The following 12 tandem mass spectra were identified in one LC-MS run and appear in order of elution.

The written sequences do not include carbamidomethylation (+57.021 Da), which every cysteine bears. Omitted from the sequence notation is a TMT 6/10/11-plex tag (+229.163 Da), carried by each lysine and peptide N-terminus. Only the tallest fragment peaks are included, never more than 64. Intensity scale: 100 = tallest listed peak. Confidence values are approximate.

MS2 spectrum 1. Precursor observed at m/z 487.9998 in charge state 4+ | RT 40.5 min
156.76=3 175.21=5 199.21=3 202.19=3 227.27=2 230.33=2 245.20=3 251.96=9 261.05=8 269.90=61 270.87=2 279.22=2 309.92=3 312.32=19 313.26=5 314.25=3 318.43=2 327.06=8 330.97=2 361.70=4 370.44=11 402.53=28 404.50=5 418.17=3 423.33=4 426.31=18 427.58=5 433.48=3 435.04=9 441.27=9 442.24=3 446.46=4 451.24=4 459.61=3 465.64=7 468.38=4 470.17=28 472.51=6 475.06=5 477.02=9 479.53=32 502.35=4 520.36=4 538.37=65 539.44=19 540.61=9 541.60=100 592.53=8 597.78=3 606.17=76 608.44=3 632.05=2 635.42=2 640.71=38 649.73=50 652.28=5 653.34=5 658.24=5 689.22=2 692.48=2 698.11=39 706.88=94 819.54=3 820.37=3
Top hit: TDKYDESNPEHR [0.99]
Monoisotopic mass: 1947.9692 Da
Fragment assignments: 175.21 [y1], 312.32 [y2], 441.27 [y3], 538.37 [y4], 269.90 [y4++], 652.28 [y5], 370.44 [y6++], 435.04 [y7++], 446.46 [b2], 402.53 [b3++], 541.60 [b5++], 606.17 [b6++], 649.73 [b7++], 819.54 [b10++], 592.53 [b11+++], 520.36 [y4-H2O], 442.24 [y3 isotope], 539.44 [y4 isotope]

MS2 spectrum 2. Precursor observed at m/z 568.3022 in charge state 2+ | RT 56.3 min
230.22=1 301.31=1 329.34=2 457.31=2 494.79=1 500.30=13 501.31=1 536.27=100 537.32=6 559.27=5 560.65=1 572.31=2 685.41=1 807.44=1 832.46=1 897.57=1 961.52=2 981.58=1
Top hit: VQDLM(ox)ER [0.90]
Monoisotopic mass: 1134.5906 Da
Fragment assignments: 329.34 [b1], 457.31 [b2], 572.31 [b3], 685.41 [b4], 832.46 [b5], 961.52 [b6], 559.27 [prec-H2O++]

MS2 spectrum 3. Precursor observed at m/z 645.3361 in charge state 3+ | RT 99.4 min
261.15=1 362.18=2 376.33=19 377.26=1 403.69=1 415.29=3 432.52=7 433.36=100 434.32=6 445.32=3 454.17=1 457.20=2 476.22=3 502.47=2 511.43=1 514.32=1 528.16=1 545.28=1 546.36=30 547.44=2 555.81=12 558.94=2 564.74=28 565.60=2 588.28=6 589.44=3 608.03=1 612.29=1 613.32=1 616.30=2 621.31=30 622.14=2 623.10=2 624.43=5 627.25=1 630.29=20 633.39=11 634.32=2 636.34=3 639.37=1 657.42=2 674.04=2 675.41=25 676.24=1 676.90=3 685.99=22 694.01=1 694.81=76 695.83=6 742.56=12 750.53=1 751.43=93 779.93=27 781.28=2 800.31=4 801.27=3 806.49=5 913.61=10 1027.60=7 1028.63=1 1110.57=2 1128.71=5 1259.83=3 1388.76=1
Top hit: DENPDLNTMELGK [0.99]
Monoisotopic mass: 1932.9868 Da
Fragment assignments: 376.33 [y1], 433.36 [y2], 546.36 [y3], 675.41 [y4], 806.49 [y5], 588.28 [b3], 800.31 [b5], 913.61 [b6], 1027.60 [b7], 1128.71 [b8], 564.74 [b8++], 630.29 [b9++], 694.81 [b10++], 751.43 [b11++], 779.93 [b12++], 415.29 [y2-H2O], 445.32 [y6-H2O++], 502.47 [y7-H2O++], 558.94 [y8-H2O++], 616.30 [y9-H2O++], 1110.57 [b8-H2O], 555.81 [b8-H2O++], 621.31 [b9-H2O++], 685.99 [b10-H2O++], 742.56 [b11-H2O++], 377.26 [y1 isotope], 434.32 [y2 isotope], 547.44 [y3 isotope], 676.24 [y4 isotope], 1028.63 [b7 isotope]

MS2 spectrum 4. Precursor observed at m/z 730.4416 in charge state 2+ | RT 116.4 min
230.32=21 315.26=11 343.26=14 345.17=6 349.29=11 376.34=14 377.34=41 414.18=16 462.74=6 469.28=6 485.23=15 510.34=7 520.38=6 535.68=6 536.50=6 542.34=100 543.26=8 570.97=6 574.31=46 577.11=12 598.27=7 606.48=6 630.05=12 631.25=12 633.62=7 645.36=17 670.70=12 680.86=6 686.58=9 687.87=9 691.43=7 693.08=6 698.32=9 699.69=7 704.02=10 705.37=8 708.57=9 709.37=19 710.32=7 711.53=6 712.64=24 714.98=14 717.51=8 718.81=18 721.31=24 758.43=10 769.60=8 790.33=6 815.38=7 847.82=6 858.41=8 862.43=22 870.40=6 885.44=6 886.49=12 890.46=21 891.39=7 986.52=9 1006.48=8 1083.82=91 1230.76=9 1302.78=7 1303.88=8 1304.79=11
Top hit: FPPMLAPTK [0.99]
Monoisotopic mass: 1458.8674 Da
Fragment assignments: 376.34 [y1], 574.31 [y3], 645.36 [y4], 758.43 [y5], 986.52 [y7], 1083.82 [y8], 542.34 [y8++], 377.34 [b1], 815.38 [b5], 886.49 [b6], 349.29 [a1], 721.31 [prec-H2O++]

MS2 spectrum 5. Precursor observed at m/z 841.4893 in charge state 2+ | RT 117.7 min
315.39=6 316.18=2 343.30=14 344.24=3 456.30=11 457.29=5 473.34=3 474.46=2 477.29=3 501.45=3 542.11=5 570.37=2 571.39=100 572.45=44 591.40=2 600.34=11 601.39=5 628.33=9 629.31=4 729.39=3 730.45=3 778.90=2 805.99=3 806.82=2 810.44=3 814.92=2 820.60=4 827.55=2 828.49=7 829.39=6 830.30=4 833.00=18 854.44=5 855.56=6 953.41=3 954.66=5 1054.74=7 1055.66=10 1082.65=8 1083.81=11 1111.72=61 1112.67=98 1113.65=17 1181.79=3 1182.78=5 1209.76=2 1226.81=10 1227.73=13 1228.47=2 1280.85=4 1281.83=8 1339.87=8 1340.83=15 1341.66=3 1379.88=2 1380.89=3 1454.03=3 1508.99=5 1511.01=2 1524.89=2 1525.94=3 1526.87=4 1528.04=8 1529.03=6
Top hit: LLDGPEVEVVVQR [0.99]
Monoisotopic mass: 1680.9613 Da
Fragment assignments: 501.45 [y4], 600.34 [y5], 729.39 [y6], 828.49 [y7], 1111.72 [y10], 1226.81 [y11], 1339.87 [y12], 343.30 [b1], 456.30 [b2], 571.39 [b3], 628.33 [b4], 854.44 [b6], 953.41 [b7], 1082.65 [b8], 1181.79 [b9], 1280.85 [b10], 1379.88 [b11], 810.44 [y7-H2O], 1209.76 [y11-NH3], 315.39 [a1], 572.45 [b3 isotope], 601.39 [y5 isotope], 629.31 [b4 isotope]

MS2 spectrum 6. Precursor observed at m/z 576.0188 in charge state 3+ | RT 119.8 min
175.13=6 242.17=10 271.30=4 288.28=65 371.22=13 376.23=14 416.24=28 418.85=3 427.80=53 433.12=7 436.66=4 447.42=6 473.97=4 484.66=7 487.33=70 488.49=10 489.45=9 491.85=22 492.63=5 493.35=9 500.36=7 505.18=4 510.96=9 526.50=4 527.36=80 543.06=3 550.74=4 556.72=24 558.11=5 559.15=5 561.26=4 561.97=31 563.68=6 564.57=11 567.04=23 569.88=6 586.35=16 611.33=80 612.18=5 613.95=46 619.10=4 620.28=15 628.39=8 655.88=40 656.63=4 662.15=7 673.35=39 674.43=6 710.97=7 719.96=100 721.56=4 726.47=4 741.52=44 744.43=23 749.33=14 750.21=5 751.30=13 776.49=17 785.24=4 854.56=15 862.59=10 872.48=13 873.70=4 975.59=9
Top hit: STPLILQASVAQLR [0.99]
Monoisotopic mass: 1725.0352 Da
Fragment assignments: 175.13 [y1], 288.28 [y2], 416.24 [y3], 487.33 [y4], 586.35 [y5], 673.35 [y6], 744.43 [y7], 872.48 [y8], 436.66 [y8++], 493.35 [y9++], 628.39 [b4], 741.52 [b5], 371.22 [b5++], 854.56 [b6], 491.85 [b7++], 527.36 [b8++], 620.28 [b10++], 655.88 [b11++], 719.96 [b12++], 776.49 [b13++], 726.47 [y7-H2O], 561.97 [b9-H2O++], 611.33 [b10-H2O++], 710.97 [b12-H2O++], 427.80 [b6++ or y8-H2O++], 488.49 [y4 isotope], 674.43 [y6 isotope]

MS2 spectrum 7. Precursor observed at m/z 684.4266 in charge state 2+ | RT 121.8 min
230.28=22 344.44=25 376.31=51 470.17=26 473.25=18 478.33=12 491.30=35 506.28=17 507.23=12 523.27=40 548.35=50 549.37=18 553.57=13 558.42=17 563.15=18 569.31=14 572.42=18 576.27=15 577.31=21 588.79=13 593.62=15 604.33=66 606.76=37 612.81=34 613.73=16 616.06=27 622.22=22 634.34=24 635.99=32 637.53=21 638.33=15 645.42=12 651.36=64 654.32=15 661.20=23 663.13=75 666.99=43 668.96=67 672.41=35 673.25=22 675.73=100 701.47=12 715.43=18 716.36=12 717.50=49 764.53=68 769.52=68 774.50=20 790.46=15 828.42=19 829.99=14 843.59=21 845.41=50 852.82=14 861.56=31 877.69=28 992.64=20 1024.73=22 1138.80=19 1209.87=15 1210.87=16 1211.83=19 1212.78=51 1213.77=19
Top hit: NFLIQFK [0.99]
Monoisotopic mass: 1366.8379 Da
Fragment assignments: 376.31 [y1], 523.27 [y2], 651.36 [y3], 764.53 [y4], 877.69 [y5], 1024.73 [y6], 344.44 [b1], 491.30 [b2], 604.33 [b3], 717.50 [b4], 845.41 [b5], 992.64 [b6], 506.28 [y2-NH3], 634.34 [y3-NH3], 473.25 [b2-H2O], 828.42 [b5-NH3], 576.27 [a3], 675.73 [prec-H2O++]

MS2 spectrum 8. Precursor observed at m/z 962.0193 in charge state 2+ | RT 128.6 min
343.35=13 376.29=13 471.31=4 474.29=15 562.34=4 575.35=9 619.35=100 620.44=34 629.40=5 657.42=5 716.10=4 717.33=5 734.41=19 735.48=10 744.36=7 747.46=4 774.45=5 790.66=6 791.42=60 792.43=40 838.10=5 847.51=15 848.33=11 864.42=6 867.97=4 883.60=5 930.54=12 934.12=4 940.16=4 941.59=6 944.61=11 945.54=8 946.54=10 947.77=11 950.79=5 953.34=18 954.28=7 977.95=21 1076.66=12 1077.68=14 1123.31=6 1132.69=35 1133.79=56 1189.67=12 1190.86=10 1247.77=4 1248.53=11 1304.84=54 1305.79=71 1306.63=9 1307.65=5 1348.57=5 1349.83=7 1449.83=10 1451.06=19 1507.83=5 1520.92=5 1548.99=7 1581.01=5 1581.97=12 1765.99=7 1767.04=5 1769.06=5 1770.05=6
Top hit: LMTTDGEVLDGWK [0.99]
Monoisotopic mass: 1922.0225 Da
Fragment assignments: 376.29 [y1], 562.34 [y2], 619.35 [y3], 734.41 [y4], 847.51 [y5], 946.54 [y6], 1132.69 [y8], 1247.77 [y9], 1348.57 [y10], 1449.83 [y11], 343.35 [b1], 474.29 [b2], 575.35 [b3], 791.42 [b5], 1076.66 [b8], 1189.67 [b9], 1304.84 [b10], 717.33 [y4-NH3], 953.34 [prec-H2O++], 620.44 [y3 isotope], 735.48 [y4 isotope], 1190.86 [b9 isotope]

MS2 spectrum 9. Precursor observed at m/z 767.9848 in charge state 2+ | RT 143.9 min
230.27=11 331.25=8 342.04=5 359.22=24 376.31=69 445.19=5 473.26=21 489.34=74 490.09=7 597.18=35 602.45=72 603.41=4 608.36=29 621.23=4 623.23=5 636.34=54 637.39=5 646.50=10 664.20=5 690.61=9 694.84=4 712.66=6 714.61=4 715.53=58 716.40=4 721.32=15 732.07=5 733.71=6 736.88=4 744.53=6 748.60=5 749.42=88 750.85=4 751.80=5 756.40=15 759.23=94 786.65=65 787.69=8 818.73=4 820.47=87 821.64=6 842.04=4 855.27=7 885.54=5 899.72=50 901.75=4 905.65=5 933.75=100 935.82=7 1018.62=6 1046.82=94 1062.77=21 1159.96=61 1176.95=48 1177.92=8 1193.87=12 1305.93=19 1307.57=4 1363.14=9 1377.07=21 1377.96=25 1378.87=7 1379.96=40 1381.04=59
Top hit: ENYLALLLK [0.99]
Monoisotopic mass: 1533.9536 Da
Fragment assignments: 376.31 [y1], 489.34 [y2], 602.45 [y3], 715.53 [y4], 786.65 [y5], 899.72 [y6], 1062.77 [y7], 1176.95 [y8], 359.22 [b1], 473.26 [b2], 636.34 [b3], 749.42 [b4], 820.47 [b5], 331.25 [a1], 445.19 [a2], 608.36 [a3], 905.65 [a6], 1018.62 [a7], 759.23 [prec-H2O++], 603.41 [y3 isotope], 637.39 [b3 isotope], 716.40 [y4 isotope], 787.69 [y5 isotope], 821.64 [b5 isotope], 1177.92 [y8 isotope]

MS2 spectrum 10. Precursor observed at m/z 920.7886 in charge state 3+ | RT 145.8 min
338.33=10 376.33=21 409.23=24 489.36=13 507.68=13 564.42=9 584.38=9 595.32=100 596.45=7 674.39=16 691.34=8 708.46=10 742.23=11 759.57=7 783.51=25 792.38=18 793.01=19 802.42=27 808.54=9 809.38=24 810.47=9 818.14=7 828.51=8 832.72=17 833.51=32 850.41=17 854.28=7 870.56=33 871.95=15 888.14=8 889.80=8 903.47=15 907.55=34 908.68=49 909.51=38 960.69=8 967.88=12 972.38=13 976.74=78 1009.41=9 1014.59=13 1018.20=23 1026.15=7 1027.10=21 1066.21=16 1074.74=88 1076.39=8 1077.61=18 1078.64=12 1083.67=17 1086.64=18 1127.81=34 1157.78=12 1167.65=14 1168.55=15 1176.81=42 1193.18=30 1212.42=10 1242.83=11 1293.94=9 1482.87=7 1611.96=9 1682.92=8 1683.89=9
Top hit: ALALTEDAIDCNSANYTIWAYR [0.99]
Monoisotopic mass: 2759.3428 Da
Fragment assignments: 338.33 [y2], 409.23 [y3], 595.32 [y4], 708.46 [y5], 809.38 [y6], 972.38 [y7], 1086.64 [y8], 1157.78 [y9], 828.51 [b6], 1014.59 [b8], 1127.81 [b9], 1242.83 [b10], 802.42 [b13++], 976.74 [b16++], 1027.10 [b17++], 1083.67 [b18++], 1176.81 [b19++], 1212.42 [b20++], 1293.94 [b21++], 691.34 [y5-NH3], 792.38 [y6-NH3], 808.54 [y13-H2O++], 1018.20 [b17-H2O++], 1074.74 [b18-H2O++], 1167.65 [b19-H2O++], 596.45 [y4 isotope]

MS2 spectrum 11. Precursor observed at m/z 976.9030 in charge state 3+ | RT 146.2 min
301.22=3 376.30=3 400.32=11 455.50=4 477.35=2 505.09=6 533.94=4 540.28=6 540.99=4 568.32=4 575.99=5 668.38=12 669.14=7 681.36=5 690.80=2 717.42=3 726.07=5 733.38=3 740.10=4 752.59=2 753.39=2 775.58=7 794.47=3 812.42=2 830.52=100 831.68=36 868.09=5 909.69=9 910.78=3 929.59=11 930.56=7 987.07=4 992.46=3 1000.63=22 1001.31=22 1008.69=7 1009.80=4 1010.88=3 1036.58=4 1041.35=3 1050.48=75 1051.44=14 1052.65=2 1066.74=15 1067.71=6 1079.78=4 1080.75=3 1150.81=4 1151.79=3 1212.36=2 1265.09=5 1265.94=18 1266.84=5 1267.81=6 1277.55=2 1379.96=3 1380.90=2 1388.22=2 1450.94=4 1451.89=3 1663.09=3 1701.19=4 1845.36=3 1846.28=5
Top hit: AVPAILDVAANADVISIHVPGGAATK [0.99]
Monoisotopic mass: 2927.6850 Da
Fragment assignments: 376.30 [y1], 477.35 [y2], 733.38 [y6], 830.52 [y7], 929.59 [y8], 1066.74 [y9], 533.94 [y9++], 1379.96 [y12], 740.10 [y13++], 301.22 [b1], 400.32 [b2], 568.32 [b4], 681.36 [b5], 794.47 [b6], 909.69 [b7], 1008.69 [b8], 1079.78 [b9], 1150.81 [b10], 1450.94 [b13], 726.07 [b13++], 775.58 [b14++], 1663.09 [b15], 1000.63 [b18++], 1050.48 [b19++], 1277.55 [b25++], 668.38 [y19-H2O+++ or b12++], 831.68 [y7 isotope], 910.78 [b7 isotope], 930.56 [y8 isotope], 1009.80 [b8 isotope], 1067.71 [y9 isotope], 1080.75 [b9 isotope], 1151.79 [b10 isotope], 1380.90 [y12 isotope], 1451.89 [b13 isotope]

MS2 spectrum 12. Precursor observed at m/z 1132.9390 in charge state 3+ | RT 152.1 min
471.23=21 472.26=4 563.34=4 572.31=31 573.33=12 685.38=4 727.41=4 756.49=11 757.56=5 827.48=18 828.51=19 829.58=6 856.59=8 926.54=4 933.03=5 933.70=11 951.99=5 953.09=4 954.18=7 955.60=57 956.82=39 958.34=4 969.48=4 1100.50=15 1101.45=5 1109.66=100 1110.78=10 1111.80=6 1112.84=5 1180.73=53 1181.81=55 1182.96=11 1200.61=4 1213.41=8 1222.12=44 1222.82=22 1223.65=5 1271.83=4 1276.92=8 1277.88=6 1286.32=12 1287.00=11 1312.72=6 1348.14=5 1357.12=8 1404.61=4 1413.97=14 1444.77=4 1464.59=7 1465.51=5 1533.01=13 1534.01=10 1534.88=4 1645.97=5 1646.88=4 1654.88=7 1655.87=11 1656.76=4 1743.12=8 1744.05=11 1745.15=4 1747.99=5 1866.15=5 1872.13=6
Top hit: SPVTLEVPQPPGTPIPDESWNVAALTPAQR [0.90]
Monoisotopic mass: 3395.7928 Da
Fragment assignments: 471.23 [y4], 572.31 [y5], 685.38 [y6], 756.49 [y7], 827.48 [y8], 926.54 [y9], 1654.88 [y15], 933.03 [y17++], 1222.12 [y23++], 727.41 [b5], 856.59 [b6], 955.60 [b7], 1180.73 [b9], 1533.01 [b13], 1743.12 [b15], 1276.92 [b22-H2O++], 1100.50 [y21-NH3++ or y21-H2O++], 472.26 [y4 isotope], 573.33 [y5 isotope], 757.56 [y7 isotope], 1534.01 [b13 isotope]

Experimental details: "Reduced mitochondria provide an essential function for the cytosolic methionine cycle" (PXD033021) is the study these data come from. Taxon: Paratrimastix pyriformis. The sample: material: cells; tmt channels: differential centrifugation subcellular fractions (LOPIT). For digestion, trypsin was used. MS/MS on Orbitrap Fusion, fragmentation by CID. Low-resolution MS/MS; allow 0.5 m/z on fragment masses.